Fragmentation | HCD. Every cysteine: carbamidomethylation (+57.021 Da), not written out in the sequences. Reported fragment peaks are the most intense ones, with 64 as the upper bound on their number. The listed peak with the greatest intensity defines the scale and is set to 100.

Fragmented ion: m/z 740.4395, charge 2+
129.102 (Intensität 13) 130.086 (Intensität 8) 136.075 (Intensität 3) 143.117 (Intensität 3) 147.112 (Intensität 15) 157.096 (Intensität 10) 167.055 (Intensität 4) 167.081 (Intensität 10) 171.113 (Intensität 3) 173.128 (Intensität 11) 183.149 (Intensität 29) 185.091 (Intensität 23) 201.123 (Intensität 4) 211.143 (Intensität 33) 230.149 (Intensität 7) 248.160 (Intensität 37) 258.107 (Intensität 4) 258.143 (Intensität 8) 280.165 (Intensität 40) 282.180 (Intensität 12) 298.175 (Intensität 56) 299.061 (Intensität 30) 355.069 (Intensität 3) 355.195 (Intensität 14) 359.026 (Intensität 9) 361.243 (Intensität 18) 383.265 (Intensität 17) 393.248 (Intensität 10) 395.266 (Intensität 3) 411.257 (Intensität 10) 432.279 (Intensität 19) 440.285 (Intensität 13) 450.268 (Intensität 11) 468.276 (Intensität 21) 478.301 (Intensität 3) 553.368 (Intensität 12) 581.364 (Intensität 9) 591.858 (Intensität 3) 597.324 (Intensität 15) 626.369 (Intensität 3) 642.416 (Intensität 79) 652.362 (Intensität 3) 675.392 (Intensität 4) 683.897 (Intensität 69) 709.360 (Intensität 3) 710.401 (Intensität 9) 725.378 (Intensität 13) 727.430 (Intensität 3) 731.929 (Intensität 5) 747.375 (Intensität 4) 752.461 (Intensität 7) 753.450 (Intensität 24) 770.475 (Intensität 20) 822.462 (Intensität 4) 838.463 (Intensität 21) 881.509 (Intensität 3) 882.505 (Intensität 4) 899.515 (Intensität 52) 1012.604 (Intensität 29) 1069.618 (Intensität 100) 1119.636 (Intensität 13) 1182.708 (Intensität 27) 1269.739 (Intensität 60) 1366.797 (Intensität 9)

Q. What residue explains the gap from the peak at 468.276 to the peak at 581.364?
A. The step is 113.088; leucine or isoleucine (L/I) has residue mass 113.084 and matches it.

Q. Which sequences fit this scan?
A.
- LPSLGLEQPLALTK	99%

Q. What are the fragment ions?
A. 129.102 = y1-18, 130.086 = y1-17, 143.117 = LG-28 internal, 147.112 = y1, 157.096 = PS-28 internal, 167.081 = PS-18 internal, 171.113 = LG internal, 173.128 = SL-28 internal, 183.149 = a2, 185.091 = PS internal, 201.123 = SL internal, 211.143 = b2, 230.149 = y2-18, 248.160 = y2, 258.107 = EQ internal, 258.143 = SLG internal, 280.165 = b3-18, 282.180 = PLA internal, 298.175 = b3, 355.195 = PSLG internal, 361.243 = y3, 383.265 = a4, 393.248 = b4-18, 395.266 = PLAL internal, 411.257 = b4, 432.279 = y4, 440.285 = a5, 468.276 = b5, 553.368 = a6, 581.364 = b6, 591.858 = y11(2+), 597.324 = PSLGLE internal, 626.369 = y12-18(2+), 642.416 = y6, 683.897 = y13(2+), 710.401 = b7, 731.929 = precursor-17(2+), 752.461 = y7-18, 753.450 = y7-17, 770.475 = y7, 838.463 = b8, 881.509 = y8-18, 899.515 = y8, 1012.604 = y9, 1069.618 = y10, 1119.636 = b11, 1182.708 = y11, 1269.739 = y12, 1366.797 = y13